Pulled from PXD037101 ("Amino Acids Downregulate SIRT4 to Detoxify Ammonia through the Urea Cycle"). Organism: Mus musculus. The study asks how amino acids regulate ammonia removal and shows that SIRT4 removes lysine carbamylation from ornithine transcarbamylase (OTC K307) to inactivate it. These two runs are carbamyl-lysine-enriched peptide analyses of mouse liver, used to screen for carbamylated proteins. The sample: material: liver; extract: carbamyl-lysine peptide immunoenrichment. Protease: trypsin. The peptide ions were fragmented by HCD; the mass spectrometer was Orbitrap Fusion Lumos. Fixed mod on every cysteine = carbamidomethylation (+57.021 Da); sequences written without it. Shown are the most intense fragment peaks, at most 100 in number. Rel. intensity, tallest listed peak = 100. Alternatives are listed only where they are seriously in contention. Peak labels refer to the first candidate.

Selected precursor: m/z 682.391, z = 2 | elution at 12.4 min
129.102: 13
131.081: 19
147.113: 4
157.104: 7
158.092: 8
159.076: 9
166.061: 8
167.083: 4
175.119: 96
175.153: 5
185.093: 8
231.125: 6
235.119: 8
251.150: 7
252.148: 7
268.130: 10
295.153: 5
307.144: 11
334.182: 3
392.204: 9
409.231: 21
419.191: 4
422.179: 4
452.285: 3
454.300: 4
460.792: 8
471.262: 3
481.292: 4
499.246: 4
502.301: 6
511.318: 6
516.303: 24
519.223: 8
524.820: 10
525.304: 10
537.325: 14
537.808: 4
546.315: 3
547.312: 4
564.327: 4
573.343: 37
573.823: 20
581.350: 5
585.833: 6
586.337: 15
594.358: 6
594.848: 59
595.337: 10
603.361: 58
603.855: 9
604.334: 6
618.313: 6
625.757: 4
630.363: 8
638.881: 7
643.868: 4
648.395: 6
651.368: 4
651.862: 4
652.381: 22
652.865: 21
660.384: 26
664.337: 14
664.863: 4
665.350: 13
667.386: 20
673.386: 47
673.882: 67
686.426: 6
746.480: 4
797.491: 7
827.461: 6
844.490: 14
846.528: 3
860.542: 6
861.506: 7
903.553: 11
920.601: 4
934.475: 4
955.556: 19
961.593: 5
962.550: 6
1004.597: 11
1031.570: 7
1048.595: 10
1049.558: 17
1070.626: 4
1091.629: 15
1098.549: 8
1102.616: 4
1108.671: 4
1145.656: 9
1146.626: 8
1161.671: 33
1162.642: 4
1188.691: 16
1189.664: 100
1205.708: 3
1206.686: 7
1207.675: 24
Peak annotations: y1 = 175.12 | y3 = 409.23 | y4 = 537.33 | y8++ = 460.79 | y9++ = 511.32 | y11 = 1205.71 | y11++ = 603.36 | y12++ = 638.88 | b2 = 159.08 | b9 = 827.46 | b10 = 955.56 | b12 = 1189.66 | b12++ = 595.34 | y1-NH3 = 158.09 | y2-NH3 = 295.15 | y3-NH3 = 392.20 | y7-NH3 = 846.53 | y8-NH3 = 903.55 | y9-NH3 = 1004.60 | y10-NH3 = 1091.63 | y10-NH3++ = 546.32 | y11-NH3 = 1188.69 | y11-H2O++ = 594.36 | y11-NH3++ = 594.85 | y12-NH3++ = 630.36 | b12-H2O++ = 586.34 | a2 = 131.08 | a12 = 1161.67 | precursor-H2O++ = 673.39 | precursor-NH3++ = 673.88 | int(PS) = 185.09 | int(PH) = 235.12
Candidates, best first:
* SAPSTGGVK[Trimethyl]KPHR, probability 65%
Measured neutral mass: 1362.767 Da